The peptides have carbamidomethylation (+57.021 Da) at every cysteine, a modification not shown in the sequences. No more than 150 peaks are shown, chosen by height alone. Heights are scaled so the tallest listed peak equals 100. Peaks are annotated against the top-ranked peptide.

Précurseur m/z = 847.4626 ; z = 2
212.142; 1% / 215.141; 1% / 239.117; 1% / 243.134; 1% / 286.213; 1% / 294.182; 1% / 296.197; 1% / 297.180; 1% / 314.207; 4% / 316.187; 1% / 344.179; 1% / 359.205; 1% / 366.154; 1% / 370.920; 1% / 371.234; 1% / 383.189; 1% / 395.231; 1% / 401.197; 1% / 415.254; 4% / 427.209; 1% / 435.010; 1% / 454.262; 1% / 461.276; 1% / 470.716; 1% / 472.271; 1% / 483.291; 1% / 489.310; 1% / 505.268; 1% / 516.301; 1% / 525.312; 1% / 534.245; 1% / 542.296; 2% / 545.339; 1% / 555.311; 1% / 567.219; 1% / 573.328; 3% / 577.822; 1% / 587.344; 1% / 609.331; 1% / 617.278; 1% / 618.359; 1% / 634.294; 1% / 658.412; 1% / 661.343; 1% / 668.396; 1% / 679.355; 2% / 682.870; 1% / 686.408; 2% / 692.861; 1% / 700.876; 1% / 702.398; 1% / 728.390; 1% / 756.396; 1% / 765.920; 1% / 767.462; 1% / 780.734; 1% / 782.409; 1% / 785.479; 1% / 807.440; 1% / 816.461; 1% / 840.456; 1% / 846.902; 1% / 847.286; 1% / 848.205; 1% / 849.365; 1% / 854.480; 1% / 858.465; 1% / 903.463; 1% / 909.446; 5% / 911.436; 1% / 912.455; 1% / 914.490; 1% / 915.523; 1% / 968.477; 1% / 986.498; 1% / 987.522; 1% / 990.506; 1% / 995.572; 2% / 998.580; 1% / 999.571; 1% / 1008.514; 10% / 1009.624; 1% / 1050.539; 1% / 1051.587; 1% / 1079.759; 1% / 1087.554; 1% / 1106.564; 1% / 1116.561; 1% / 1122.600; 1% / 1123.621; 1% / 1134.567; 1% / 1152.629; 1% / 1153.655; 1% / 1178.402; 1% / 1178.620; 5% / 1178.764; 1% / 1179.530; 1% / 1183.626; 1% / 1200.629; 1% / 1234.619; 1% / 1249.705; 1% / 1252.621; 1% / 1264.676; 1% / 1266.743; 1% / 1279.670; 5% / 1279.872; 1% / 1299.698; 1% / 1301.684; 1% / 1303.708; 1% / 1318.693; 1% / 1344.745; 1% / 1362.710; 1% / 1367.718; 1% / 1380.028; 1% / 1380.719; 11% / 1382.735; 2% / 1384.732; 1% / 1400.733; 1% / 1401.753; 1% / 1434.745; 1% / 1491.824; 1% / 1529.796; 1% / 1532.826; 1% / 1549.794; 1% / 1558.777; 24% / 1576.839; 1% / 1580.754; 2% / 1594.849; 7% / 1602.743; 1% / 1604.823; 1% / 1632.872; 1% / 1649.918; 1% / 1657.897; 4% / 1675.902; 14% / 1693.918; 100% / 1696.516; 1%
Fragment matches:
286.213	a2
294.182	y2
296.197	b2-18
297.180	b2-17
314.207	b2
395.231	y3
415.254	b3
516.301	b4
542.296	y4
555.311	b5-18
573.328	b5
658.412	a6
661.343	y5-18
668.396	b6-18
679.355	y5
686.408	b6
700.876	b12^2
767.462	b7-18
785.479	b7
909.446	y7
990.506	y8-18
1008.514	y8
1152.629	b10
1178.620	y10
1279.670	y11
1299.698	b11
1362.710	y12-18
1380.719	y12
1382.735	b12-18
1400.733	b12
1529.796	b13-18
1576.839	y13-18
1594.849	y13
1693.918	precursor
First choice: VK[hydroxyisobutyryl]TTGIVETHFTFK
Reliability: fairly confident, 90%
Formula: C79H124N18O23
Precursor error: +1.2 ppm
Explained intensity: 70%
Bonds covered: 11 of 13
Order taken from the database: E8-T9, F13-K14

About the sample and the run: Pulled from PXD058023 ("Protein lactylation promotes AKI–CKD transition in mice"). This sample is of Mus musculus origin. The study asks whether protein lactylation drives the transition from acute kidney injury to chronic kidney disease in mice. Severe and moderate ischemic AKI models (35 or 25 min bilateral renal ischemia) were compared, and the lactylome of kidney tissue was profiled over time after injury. Sample conditions: material: kidney. Digest: trypsin. Mass spectrometer used: timsTOF Pro. The software merged each recognised isotope cluster into one peak at charge 1.